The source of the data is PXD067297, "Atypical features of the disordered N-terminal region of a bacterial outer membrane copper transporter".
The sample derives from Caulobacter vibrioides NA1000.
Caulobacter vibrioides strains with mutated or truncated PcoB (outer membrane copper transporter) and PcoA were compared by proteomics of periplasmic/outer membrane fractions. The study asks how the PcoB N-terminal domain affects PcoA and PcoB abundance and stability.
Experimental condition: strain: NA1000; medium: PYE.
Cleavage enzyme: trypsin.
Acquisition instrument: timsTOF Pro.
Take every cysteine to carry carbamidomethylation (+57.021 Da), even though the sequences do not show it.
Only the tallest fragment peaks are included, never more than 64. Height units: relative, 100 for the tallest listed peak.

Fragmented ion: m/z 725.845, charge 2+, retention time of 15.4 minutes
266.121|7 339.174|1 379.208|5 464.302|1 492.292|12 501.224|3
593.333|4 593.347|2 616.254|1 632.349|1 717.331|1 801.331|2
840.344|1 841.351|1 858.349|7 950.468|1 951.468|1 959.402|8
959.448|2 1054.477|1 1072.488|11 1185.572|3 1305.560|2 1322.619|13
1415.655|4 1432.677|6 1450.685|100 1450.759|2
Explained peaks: 266.121 = b3, 379.208 = b4, 464.302 = a5, 492.292 = b5, 501.224 = y4, 593.347 = b6, 616.254 = y5, 632.349 = b7-H2O, 717.331 = p-NH3 2+, 801.331 = y7, 840.344 = y8-H2O, 841.351 = y8-H2O M+1, 858.349 = y8, 950.468 = b10, 959.402 = y9, 1054.477 = y10-H2O, 1072.488 = y10, 1185.572 = y11, 1322.619 = y12, 1450.685 = p
Interpretation: GAHLLTGGQDCHGK
Confidence in the match: almost certain, 99%
Modified residues: only the fixed ones
Calculated monoisotopic mass: 1449.6783 Da
Share of listed intensity explained: 89%
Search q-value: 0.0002
Protein: Triosephosphate isomerase (tpiA, Q9A733)
Position in protein: 62-75
Organism: Caulobacter vibrioides
Residues whose order the peaks leave open: G1-A2, G8-Q9, C11-K14